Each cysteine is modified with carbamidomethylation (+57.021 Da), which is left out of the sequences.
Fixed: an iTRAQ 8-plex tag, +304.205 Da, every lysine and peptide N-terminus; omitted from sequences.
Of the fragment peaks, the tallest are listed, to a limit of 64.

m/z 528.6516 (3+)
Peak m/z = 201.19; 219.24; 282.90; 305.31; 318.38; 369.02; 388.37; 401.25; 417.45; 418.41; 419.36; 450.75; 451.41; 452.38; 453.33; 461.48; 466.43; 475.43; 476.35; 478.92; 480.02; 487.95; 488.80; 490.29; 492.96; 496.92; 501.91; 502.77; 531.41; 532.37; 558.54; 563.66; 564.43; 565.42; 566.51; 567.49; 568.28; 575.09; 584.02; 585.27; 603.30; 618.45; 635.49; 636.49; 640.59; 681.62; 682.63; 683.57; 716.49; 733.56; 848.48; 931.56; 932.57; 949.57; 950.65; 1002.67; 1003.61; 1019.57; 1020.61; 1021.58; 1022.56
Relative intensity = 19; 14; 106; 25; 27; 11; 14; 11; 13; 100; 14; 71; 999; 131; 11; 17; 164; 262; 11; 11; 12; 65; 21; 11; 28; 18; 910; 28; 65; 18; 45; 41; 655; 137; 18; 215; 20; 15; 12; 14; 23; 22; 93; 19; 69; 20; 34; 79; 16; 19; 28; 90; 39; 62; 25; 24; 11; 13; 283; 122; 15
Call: ILSDDTALK
Reliability: 99%
Chemical formula: C56[13C]14H122N16[15N]2O22
Theoretical neutral mass: 1582.9391 Da
Precursor mass error: -3.9 ppm
Backbone bonds with an ion: 6 of 8
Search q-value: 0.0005
Protein: UV excision repair protein RAD23 homolog B (Rad23b, Q4KMA2)
Location: 52-60
Precursor neutral mass: 1582.933 Da
Stretches of unproven order: S3-D5
What each peak is: 282.90: y2²⁺, 318.38: y3²⁺, 418.41: b1, 419.36: b1 isotope, 451.41: y1, 452.38: y1 isotope, 466.43: b6-H2O²⁺, 475.43: b6²⁺, 501.91: b7-H2O²⁺, 531.41: b2, 532.37: b2 isotope, 558.54: b8-H2O²⁺, 564.43: y2, 565.42: y2 isotope, 567.49: b8²⁺, 635.49: y3, 636.49: y3 isotope, 848.48: b5, 931.56: b6-H2O, 932.57: b6-H2O isotope, 949.57: b6, 950.65: b6 isotope, 1002.67: b7-H2O, 1003.61: b7-H2O isotope, 1020.61: b7, 1021.58: b7 isotope

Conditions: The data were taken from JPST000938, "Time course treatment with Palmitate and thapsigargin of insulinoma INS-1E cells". Biological source: Rattus rattus. The peptides come from proteins digested with trypsin. Mass spectrometer: LTQ Orbitrap Velos. Fragmentation method: CID. MS2 resolution: low (0.5 m/z tolerance).